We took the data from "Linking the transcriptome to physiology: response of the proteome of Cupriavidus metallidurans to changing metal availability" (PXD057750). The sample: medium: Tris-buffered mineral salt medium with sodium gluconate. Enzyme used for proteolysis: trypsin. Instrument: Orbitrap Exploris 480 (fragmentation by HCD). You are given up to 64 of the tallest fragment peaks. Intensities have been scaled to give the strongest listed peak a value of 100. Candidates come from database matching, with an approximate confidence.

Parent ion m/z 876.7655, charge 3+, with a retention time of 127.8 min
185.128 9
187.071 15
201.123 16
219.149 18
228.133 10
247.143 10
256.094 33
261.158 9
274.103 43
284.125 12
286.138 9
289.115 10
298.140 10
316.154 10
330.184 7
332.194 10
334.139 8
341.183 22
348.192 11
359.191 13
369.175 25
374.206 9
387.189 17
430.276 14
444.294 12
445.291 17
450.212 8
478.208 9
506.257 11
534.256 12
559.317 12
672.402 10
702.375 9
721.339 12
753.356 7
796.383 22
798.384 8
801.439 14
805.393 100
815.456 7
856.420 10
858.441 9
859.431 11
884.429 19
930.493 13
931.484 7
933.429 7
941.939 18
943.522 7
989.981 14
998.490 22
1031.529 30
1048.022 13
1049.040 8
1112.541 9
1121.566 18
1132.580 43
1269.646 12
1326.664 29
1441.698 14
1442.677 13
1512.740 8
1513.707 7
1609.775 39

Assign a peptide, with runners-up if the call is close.
ADSLFVLDGTPAN[Deamidated]GHTTEEIEAALR
P(correct): 99%

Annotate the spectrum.
430.276: y4; 559.317: y5; 672.402: y6; 801.439: y7; 930.493: y8; 1031.529: y9; 1132.580: y10; 1269.646: y11; 1326.664: y12; 1441.698: y13; 721.339: y13^2; 1512.740: y14; 1609.775: y15; 805.393: y15^2; 884.429: y17^2; 941.939: y18^2; 998.490: y19^2; 1048.022: y20^2; 1121.566: y21^2; 187.071: b2; 274.103: b3; 387.189: b4; 534.256: b5; 796.383: y15-18^2; 933.429: y18-17^2; 989.981: y19-17^2; 1112.541: y21-18^2; 256.094: b3-18; 369.175: b4-18; 359.191: a4; 506.257: a5; 185.128: AL internal; 201.123: SL internal; 219.149: FV-28 internal; 247.143: FV internal; 261.158: LF internal; 284.125: PAN[Deamidated] internal; 286.138: LDG internal; 330.184: SLF-18 internal; 348.192: SLF internal; 478.208: PAN[Deamidated]GH internal

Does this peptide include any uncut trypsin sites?
None were missed.